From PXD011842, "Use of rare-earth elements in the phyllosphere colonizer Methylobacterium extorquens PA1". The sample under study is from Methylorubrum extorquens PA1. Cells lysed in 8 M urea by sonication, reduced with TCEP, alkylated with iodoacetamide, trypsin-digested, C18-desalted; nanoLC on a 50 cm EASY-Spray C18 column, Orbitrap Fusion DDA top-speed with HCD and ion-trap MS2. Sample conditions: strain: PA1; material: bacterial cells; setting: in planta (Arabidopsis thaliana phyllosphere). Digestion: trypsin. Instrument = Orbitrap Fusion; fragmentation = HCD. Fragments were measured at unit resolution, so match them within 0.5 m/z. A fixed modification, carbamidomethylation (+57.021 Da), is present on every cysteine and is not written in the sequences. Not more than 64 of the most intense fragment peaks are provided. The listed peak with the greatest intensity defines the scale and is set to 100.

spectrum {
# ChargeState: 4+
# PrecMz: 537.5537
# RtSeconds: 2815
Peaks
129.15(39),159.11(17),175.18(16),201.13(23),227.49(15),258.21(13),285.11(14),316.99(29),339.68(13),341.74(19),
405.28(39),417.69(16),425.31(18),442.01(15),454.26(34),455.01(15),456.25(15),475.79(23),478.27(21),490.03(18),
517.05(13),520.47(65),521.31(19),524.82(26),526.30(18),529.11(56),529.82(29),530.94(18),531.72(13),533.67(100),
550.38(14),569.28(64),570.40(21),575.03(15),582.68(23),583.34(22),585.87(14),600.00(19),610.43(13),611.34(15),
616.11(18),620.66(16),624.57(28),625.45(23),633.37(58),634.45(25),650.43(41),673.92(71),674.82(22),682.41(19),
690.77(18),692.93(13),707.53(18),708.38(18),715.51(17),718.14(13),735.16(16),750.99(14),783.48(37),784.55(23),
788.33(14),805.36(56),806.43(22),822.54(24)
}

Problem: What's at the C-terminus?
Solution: Arginine, written R.

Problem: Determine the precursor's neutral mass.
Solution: Applying (m/z − 1.00728) × 4 yields 2146.186 Da.

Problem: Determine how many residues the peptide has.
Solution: Residues: 20.

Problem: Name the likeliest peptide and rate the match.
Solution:
1. KAAVRPDLVVDTVTLDHAAR	99%

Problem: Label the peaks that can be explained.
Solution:
175.18 → y1
454.26 → y4
475.79 → b9++
526.30 → b5
569.28 → y5
570.40 → y5 isotope
633.37 → b12++
650.43 → y18+++
673.92 → y19+++ or b13-H2O++
682.41 → y6
783.48 → y7
784.55 → y7 isotope

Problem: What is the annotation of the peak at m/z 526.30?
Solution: m/z 526.30: b5, the first 5 residues (KAAVR), charge 1+.

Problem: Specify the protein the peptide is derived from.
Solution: Urease accessory protein UreE (ureE, A0A1S1P7K5), residues 10 to 29.

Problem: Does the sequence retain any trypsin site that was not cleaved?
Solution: It contains 1, located after K1.

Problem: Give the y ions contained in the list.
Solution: y1, y4, y5, y6, y7 and y18.